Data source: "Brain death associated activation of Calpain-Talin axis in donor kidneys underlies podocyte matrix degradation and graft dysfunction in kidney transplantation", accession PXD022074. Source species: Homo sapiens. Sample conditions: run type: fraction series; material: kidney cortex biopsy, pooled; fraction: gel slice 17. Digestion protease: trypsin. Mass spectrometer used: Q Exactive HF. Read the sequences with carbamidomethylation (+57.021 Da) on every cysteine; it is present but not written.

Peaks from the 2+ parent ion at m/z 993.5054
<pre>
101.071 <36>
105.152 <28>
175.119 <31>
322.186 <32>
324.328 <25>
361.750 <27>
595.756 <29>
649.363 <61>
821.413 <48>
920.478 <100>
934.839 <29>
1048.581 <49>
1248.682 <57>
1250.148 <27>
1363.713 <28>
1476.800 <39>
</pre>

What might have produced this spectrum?
MSQYLDSLKVGDVVEFR (prob. 99%)

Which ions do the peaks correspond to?
175.119: y1; 322.186: y2; 649.363: y5; 821.413: y7; 920.478: y8; 1048.581: y9; 1248.682: y11; 1363.713: y12; 1476.800: y13; 101.071: imm Q

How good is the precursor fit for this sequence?
The calculated m/z is 993.5037, so the error is +1.7 ppm.

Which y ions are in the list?
y1, y2, y5, y7, y8, y9, y11, y12 and y13.